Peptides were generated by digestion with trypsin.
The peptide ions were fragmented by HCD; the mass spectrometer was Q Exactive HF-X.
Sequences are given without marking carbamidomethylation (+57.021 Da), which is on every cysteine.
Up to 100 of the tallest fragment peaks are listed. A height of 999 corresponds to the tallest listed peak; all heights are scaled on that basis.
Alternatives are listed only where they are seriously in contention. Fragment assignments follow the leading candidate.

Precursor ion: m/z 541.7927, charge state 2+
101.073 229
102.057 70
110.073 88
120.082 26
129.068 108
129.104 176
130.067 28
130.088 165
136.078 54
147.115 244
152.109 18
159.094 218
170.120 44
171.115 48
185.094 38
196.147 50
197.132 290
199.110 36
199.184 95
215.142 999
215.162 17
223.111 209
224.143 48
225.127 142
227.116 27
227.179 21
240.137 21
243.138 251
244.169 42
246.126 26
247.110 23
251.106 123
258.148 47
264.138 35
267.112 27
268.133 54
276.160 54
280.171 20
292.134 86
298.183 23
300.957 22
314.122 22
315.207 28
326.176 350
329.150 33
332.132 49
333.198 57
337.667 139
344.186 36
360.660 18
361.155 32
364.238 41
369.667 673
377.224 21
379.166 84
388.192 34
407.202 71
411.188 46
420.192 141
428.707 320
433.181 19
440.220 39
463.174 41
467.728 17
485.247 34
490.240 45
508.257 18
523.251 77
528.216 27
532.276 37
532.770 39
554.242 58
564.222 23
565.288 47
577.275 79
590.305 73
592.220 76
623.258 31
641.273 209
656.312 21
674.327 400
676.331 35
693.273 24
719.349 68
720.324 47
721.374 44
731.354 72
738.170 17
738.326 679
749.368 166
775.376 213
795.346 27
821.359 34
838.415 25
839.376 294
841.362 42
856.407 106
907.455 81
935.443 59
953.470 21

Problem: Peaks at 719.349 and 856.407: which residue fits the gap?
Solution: Spacing 137.058 -> histidine (H), residue mass 137.059.

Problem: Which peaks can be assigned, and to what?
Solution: 147.115 y1 +K, 276.160 y2 +E, 590.305 y4 +WQ, 719.349 y5 +E, 856.407 y6 +H, 428.707 y6²⁺, 485.247 y7²⁺ +I, 227.179 b2 +LI, 364.238 b3 +H, 129.104 y1-H2O, 130.088 y1-NH3, 258.148 y2-H2O, 839.376 y6-NH3, 420.192 y6-NH3²⁺, 199.184 a2, 101.073 Imm-Q, 102.057 Imm-E, 110.073 Imm-H, 159.094 Imm-W

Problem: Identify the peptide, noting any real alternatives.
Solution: LIHEWQEK
Estimated probability: 99%
Likely also present: EITPSM[Oxidation]MEK (2+), giving 243.138 b2, 344.186 b3, 407.202 y3, 554.242 y4, 641.273 y5, 738.326 y6